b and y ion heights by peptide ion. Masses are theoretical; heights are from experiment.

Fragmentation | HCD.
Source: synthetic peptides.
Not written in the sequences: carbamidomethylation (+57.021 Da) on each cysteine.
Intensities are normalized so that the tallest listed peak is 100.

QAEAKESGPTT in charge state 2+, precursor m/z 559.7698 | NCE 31
mz: 120.066 int: 100 id: y1,
mz: 200.103 int: 53 id: b2,
mz: 221.113 int: 16 id: y2,
mz: 318.166 int: 43 id: y3,
mz: 329.146 int: 21 id: b3,
mz: 375.187 int: 20 id: y4,
mz: 400.183 int: 5 id: b4,
mz: 460.222 int: 7 id: y9^2+,
mz: 462.219 int: 11 id: y5,
mz: 500.241 int: 29 id: b10^2+,
mz: 528.278 int: 7 id: b5,
mz: 591.262 int: 10 id: y6,
mz: 657.320 int: 6 id: b6,
mz: 719.357 int: 46 id: y7,
mz: 790.394 int: 60 id: y8,
mz: 801.374 int: 13 id: b8,
mz: 919.437 int: 91 id: y9,
mz: 990.474 int: 28 id: y10,
mz: 999.474 int: 5 id: b10

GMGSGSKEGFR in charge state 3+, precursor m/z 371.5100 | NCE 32
mz: 175.119 int: 42 id: y1,
mz: 189.069 int: 11 id: b2,
mz: 246.091 int: 1 id: b3,
mz: 318.677 int: 11 id: y5^2+,
mz: 322.187 int: 4 id: y2,
mz: 362.193 int: 13 id: y6^2+,
mz: 379.209 int: 56 id: y3,
mz: 390.704 int: 24 id: y7^2+,
mz: 434.220 int: 27 id: y8^2+,
mz: 462.730 int: 43 id: y9^2+,
mz: 508.251 int: 100 id: y4,
mz: 528.251 int: 3 id: y10^2+,
mz: 636.346 int: 24 id: y5,
mz: 723.378 int: 13 id: y6,
mz: 780.400 int: 20 id: y7

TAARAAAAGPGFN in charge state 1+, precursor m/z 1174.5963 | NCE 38
mz: 133.061 int: 15 id: y1,
mz: 173.092 int: 62 id: b2,
mz: 244.129 int: 33 id: b3,
mz: 280.129 int: 22 id: y2,
mz: 400.230 int: 85 id: b4,
mz: 434.203 int: 100 id: y4,
mz: 471.267 int: 16 id: b5,
mz: 491.225 int: 47 id: y5,
mz: 542.305 int: 19 id: b6,
mz: 562.262 int: 13 id: y6,
mz: 613.342 int: 24 id: b7,
mz: 684.379 int: 22 id: b8,
mz: 741.400 int: 35 id: b9,
mz: 895.474 int: 17 id: b11,
mz: 1042.543 int: 18 id: b12

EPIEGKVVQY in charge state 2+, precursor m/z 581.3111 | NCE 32
mz: 182.081 int: 100 id: y1,
mz: 227.103 int: 11 id: b2,
mz: 310.140 int: 36 id: y2,
mz: 340.187 int: 7 id: b3,
mz: 409.208 int: 11 id: y3,
mz: 469.229 int: 4 id: b4,
mz: 516.790 int: 19 id: y9^2+,
mz: 654.346 int: 4 id: b6,
mz: 693.393 int: 61 id: y6,
mz: 753.414 int: 6 id: b7,
mz: 822.436 int: 48 id: y7,
mz: 852.483 int: 6 id: b8,
mz: 935.520 int: 22 id: y8,
mz: 980.541 int: 1 id: b9,
mz: 1032.572 int: 1 id: y9